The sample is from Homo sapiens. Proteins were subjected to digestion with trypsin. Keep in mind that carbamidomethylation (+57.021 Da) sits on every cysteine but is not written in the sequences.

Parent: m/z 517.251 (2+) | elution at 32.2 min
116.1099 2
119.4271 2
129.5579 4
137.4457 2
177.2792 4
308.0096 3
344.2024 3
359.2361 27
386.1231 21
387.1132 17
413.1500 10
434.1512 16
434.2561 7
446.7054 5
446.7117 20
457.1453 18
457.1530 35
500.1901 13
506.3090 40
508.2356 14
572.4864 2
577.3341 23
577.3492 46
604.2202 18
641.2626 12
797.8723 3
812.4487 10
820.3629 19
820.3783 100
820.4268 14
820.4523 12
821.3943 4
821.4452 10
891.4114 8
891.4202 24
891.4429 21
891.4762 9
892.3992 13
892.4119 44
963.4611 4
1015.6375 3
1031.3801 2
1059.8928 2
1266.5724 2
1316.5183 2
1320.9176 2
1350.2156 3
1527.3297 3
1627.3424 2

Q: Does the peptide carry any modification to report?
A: Yes. To report: phosphorylation on Y4.

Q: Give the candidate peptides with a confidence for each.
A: AAAY(ph)AFAIR (confidence 99%)

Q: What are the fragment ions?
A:
- 359.24: y3
- 457.15: b4
- 506.31: y4
- 508.24: p-H2O²⁺
- 577.35: y5
- 820.38: y6
- 891.41: y7

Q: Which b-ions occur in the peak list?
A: b4.

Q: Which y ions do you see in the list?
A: y3, y4, y5, y6 and y7.